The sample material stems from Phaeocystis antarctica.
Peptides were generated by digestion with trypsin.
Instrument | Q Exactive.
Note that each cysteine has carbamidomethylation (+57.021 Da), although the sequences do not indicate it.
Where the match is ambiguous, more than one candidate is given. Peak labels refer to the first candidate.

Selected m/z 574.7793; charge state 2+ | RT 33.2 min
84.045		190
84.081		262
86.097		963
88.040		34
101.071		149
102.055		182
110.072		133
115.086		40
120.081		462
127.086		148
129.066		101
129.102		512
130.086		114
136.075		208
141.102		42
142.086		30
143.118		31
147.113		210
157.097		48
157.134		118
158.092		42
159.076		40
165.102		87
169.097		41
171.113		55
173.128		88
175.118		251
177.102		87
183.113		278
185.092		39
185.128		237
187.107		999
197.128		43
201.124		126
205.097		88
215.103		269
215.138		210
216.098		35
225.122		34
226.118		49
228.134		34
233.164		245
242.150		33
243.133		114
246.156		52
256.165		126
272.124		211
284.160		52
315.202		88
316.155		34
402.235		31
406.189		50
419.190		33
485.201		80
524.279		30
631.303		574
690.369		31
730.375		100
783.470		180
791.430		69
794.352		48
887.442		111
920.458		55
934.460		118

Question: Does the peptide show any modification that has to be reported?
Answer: The answer is no.

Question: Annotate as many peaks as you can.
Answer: [(147.11, "y1 +K"), (406.19, "y4 +GSD"), (631.30, "y6 +PQ"), (316.16, "y6++"), (730.38, "y7 +V"), (934.46, "y9 +GF"), (215.10, "b2 +DV"), (272.12, "b3 +G"), (419.19, "b4 +F"), (129.10, "y1-H2O"), (130.09, "y1-NH3"), (88.04, "a1"), (187.11, "a2"), (485.20, "PQGSD internal"), (84.05, "immonium Q-NH3"), (84.08, "immonium K-NH3"), (101.07, "immonium Q"), (120.08, "immonium F")]

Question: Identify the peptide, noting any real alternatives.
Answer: DVGFVPQGSDK (0.90)